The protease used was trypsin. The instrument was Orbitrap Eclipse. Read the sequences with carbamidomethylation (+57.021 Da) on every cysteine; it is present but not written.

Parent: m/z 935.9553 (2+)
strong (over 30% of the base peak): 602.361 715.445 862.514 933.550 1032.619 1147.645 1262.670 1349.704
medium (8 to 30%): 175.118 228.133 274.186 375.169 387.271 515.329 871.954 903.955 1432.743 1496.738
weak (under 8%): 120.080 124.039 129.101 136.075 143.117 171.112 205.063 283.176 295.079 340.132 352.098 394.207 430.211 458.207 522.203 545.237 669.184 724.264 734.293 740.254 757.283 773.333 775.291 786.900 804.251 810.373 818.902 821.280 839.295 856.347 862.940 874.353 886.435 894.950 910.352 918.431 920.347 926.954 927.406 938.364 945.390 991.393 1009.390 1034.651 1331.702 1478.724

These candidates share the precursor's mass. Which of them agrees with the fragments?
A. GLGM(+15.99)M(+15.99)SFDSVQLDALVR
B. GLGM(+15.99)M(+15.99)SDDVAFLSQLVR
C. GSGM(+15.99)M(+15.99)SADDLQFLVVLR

Candidate B, GLGM(+15.99)M(+15.99)SDDVAFLSQLVR. The b and y ions that match come to 10 for A, 21 for B and 2 for C.

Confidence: 99%
Assigned peaks:
* 120.080 = Imm-F
* 143.117 = a2
* 171.112 = b2
* 175.118 = y1
* 205.063 = internal GM(+15.99)
* 228.133 = b3
* 274.186 = y2
* 295.079 = internal M(+15.99)M(+15.99)
* 352.098 = internal GM(+15.99)M(+15.99)
* 375.169 = b4
* 387.271 = y3
* 458.207 = b5-CH4SO
* 515.329 = y4
* 522.203 = b5
* 545.237 = b6-CH4SO
* 602.361 = y5
* 715.445 = y6
* 724.264 = b7
* 775.291 = b8-CH4SO
* 821.280 = b8-H2O
* 839.295 = b8
* 862.514 = y7
* 903.955 = prec-CH4SO 2+
* 920.347 = b9-H2O
* 926.954 = prec-H2O 2+
* 933.550 = y8
* 938.364 = b9
* 945.390 = b10-CH4SO
* 991.393 = b10-H2O
* 1009.390 = b10
* 1032.619 = y9
* 1147.645 = y10
* 1262.670 = y11
* 1331.702 = y12-H2O
* 1349.704 = y12
* 1432.743 = y13-CH4SO
* 1478.724 = y13-H2O
* 1496.738 = y13